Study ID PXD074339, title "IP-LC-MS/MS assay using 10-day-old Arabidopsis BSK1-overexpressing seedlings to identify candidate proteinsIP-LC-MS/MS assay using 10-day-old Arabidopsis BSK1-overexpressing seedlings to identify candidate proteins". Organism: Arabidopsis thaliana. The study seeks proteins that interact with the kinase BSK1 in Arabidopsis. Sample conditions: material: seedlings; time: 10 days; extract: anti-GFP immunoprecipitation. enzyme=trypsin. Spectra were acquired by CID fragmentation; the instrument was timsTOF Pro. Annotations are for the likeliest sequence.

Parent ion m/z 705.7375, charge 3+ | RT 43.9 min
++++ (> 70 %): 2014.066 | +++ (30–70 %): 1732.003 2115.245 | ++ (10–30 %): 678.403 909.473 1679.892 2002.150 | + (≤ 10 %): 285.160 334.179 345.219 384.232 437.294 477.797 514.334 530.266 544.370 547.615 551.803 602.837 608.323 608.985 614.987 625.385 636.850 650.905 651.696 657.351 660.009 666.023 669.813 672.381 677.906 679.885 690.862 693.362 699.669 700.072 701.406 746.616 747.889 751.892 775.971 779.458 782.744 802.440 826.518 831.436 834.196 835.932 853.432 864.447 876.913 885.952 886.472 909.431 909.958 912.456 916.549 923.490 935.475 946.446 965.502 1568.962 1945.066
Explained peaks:
ion	m/z
b(3)	285.160
b(4)	384.232
y(8) 2+	477.797
b(5)-NH3	530.266
b(12)-NH3 2+	636.850
y(12) 2+	677.906
precursor-NH3 3+	700.072
y(14)-H2O 2+	775.971
y(14)	1568.962
y(15)	1732.003
y(18)	2002.150
Leading candidate: LGNVYTIGK[Carbamidomethyl]GTKPWVSLPK, probability 0.30 / LGNVYTIGKGTK[Carbamidomethyl]PWVSLPK, probability 0.05 / anything else, probability 0.65
The fragments leave the site open.
Observed mass: 2114.191 Da